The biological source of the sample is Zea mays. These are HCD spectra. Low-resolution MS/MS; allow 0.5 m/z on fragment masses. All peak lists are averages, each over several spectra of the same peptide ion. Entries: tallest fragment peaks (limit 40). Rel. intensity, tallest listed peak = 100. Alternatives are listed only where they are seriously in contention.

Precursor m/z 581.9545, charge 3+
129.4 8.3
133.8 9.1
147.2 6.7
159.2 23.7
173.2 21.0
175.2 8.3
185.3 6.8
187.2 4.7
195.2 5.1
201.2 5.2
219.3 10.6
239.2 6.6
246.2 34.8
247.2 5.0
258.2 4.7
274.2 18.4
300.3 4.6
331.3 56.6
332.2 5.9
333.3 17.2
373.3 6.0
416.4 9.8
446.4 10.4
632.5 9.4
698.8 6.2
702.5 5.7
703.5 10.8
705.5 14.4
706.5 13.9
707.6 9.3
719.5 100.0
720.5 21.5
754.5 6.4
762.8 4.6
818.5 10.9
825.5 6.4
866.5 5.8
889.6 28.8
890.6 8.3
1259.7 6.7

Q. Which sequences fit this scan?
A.
1. VFTHGPDATDAWLWK [high]

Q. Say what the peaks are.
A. 147.2 y1, 159.2 imm. W, 219.3 a2, 331.3 b3-NH3, 333.3 y2, 446.4 y3, 632.5 y4, 698.8 y12^2, 703.5 y5, 754.5 b7, 818.5 y6, 825.5 b8, 1259.7 y11